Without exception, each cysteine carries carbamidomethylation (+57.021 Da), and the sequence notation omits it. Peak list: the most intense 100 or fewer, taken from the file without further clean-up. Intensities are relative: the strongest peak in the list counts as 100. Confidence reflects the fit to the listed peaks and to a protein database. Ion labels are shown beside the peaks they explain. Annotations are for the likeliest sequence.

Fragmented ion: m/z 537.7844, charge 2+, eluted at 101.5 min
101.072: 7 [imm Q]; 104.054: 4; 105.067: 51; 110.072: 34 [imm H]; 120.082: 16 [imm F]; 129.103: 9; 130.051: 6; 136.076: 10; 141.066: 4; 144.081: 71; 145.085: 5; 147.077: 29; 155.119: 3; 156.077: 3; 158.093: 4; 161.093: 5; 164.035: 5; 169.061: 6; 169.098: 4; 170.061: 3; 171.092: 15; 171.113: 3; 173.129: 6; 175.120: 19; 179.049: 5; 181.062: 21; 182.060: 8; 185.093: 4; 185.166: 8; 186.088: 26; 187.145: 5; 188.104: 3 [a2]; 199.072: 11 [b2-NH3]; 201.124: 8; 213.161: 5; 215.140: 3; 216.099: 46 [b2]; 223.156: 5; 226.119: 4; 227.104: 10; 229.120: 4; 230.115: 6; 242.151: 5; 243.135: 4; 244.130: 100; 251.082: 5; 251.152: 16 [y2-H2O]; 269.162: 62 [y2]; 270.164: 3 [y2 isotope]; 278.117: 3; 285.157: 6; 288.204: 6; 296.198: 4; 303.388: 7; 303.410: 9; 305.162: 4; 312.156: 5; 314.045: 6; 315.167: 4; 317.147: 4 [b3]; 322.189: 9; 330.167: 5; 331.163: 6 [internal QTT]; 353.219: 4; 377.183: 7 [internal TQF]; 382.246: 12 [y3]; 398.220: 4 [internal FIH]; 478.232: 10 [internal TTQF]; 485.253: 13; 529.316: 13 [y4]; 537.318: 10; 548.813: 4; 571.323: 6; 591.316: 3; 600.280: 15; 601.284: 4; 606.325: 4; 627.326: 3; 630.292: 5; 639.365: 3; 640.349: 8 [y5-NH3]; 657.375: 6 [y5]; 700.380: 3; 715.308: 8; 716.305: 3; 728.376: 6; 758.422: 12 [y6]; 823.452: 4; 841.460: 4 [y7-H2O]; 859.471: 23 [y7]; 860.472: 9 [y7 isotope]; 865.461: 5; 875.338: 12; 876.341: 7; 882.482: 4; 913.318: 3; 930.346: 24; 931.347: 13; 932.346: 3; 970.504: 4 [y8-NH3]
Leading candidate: SQTTQFIHL
ID confidence: secure, 99%
Runners-up: nothing close
Calculated mass: 1073.5506 Da; Precursor error: +3.4 ppm; Cleavages seen: 6 of 8; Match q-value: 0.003; Neutral mass: 1073.554 Da; Termini: one end was not made by the enzyme

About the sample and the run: Sample species: Drosophila melanogaster. The enzyme used for digestion was trypsin. Fragment ions were generated by HCD.